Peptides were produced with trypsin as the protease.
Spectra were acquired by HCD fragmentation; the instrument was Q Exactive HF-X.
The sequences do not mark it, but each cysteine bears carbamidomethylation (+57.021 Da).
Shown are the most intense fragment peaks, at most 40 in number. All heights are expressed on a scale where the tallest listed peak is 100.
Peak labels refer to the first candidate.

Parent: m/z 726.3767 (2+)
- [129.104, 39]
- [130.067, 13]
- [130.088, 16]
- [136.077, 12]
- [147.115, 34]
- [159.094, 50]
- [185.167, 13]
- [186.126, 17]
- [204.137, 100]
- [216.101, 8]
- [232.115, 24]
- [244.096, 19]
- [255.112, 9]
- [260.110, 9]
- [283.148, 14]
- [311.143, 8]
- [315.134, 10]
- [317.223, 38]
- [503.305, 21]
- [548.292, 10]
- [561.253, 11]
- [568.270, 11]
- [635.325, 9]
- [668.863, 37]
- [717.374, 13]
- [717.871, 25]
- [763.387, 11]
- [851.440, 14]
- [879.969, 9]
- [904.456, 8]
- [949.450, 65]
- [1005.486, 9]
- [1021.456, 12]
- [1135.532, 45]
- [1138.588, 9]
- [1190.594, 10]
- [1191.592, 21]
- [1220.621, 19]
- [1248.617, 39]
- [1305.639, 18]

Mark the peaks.
129.104 y1-H2O | 130.088 y1-NH3 | 136.077 imm(Y) | 147.115 y1 | 159.094 imm(W) | 186.126 y2-H2O | 204.137 y2 | 216.101 int. SQ | 255.112 b2-NH3 | 315.134 int. QGE | 317.223 y3 | 503.305 y4 | 548.292 b4 | 568.270 b9 2+ | 635.325 b5 | 668.863 y11 2+ | 717.374 p-H2O 2+ | 717.871 p-NH3 2+ | 763.387 b6 | 949.450 b8 | 1135.532 b9 | 1220.621 a10 | 1248.617 b10 | 1305.639 b11

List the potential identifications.
DRIYSQGEWLGK
Confidence in the match: 0.99

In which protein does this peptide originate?
GTPase Der (der, A0A2R8A0H8, Carnobacterium divergens), residues 40 to 51.

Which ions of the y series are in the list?
y1, y2, y3, y4 and y11.

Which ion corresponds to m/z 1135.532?
The peak at m/z 1135.532 is the ion b9, which here means the first 9 residues (DRIYSQGEW), charge 1+.